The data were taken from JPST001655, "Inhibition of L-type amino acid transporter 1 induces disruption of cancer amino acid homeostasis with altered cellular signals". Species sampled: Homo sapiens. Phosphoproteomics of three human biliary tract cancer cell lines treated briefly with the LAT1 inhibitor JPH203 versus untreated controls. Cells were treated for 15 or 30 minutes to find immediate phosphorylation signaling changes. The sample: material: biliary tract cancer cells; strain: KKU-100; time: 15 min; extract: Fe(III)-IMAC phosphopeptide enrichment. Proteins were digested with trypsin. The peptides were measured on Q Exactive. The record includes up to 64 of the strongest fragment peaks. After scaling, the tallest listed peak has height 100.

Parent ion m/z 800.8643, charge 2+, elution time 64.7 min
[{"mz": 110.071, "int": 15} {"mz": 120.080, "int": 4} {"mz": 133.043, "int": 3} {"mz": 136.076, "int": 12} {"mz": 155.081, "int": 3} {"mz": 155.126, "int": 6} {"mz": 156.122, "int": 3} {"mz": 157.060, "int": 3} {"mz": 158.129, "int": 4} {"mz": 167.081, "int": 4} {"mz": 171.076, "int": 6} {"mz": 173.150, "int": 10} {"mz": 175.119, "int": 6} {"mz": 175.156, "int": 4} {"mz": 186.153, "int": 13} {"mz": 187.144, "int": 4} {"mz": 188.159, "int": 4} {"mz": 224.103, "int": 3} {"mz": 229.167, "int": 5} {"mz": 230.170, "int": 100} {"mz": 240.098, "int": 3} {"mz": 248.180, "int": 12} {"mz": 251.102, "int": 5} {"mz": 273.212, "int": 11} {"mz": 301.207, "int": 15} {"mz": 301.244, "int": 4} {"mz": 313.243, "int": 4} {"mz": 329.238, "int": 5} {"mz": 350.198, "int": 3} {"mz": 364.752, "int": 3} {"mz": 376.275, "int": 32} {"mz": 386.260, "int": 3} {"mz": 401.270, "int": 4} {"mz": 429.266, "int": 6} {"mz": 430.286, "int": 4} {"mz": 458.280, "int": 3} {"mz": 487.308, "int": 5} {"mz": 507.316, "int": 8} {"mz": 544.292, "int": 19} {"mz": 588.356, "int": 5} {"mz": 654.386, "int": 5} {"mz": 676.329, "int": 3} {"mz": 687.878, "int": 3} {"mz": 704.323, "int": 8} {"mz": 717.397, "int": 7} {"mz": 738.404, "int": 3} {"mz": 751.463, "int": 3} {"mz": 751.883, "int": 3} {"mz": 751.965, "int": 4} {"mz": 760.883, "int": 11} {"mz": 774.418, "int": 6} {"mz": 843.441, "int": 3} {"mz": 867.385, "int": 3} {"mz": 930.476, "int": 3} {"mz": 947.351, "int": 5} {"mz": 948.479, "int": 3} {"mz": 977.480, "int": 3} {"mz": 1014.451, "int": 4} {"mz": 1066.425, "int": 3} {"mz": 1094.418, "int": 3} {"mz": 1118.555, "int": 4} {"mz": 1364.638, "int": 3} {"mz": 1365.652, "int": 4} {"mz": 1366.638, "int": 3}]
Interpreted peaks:
ion	m/z
y1	376.275
y2	507.316
y3	654.386
b1	301.207
b2	429.266
b3	544.292
b4	704.323
b5	947.351
b6	1094.418
a1	273.212
a2	401.270
a4	676.329
a6	1066.425
parent-98^2	751.883
Imm-F	120.080
Imm-C(cam)	133.043
Imm-Y	136.076
intact tag	230.170
Putative IDs: {"[+229.1629]-AQDC[+57.0215]Y[+79.9663]FMK[+229.1629]": "very likely"}
PTMs: a TMT 6/10/11-plex tag on the N-terminus, carbamidomethylation on C4, phosphorylation on Y5 and a TMT 6/10/11-plex tag on K8 | Monoisotopic mass: 1599.7232 Da | Error: -5.7 ppm | Bonds covered: 7 of 7 | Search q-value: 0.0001 | Protein: Receptor-interacting serine/threonine-protein kinase 2 (RIPK2, O43353) | Position in protein: 377-384 | Taxon: Homo sapiens | Order not shown by the fragments: none